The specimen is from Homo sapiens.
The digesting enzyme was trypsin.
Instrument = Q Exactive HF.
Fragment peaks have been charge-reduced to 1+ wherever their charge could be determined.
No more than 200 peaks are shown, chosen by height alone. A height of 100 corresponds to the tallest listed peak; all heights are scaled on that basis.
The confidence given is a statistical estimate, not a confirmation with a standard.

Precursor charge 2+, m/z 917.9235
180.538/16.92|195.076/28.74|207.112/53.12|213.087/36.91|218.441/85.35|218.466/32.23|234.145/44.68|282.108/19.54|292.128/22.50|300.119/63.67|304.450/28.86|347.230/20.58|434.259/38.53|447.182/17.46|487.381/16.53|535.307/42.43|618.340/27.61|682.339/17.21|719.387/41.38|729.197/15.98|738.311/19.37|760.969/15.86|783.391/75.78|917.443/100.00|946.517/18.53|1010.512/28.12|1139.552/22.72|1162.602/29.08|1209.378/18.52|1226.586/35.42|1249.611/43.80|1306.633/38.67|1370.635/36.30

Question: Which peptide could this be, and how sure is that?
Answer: ETSFGSSENITM(+15.99)TSLSK, 0.99

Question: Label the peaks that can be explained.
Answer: 213.087: b2-18; 234.145: y2; 292.128: int(SFG); 300.119: b3-18; 347.230: y3; 434.259: y4; 447.182: b4-18; 535.307: y5; 618.340: y6-64; 682.339: y6; 719.387: y7-64; 783.391: y7; 946.517: y9-64; 1010.512: y9; 1139.552: y10; 1226.586: y11; 1306.633: y13-64; 1370.635: y13

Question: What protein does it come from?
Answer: Synergin gamma (SYNRG, Q9UMZ2), residues 930 to 946.

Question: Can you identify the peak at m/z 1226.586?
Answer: The identity of the m/z 1226.586 peak is y11: the last 11 residues (SENITMTSLSK), charge 1+.

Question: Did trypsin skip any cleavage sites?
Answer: No.

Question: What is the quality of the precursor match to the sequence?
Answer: The theoretical m/z is 917.9224, which gives an error of +1.2 ppm.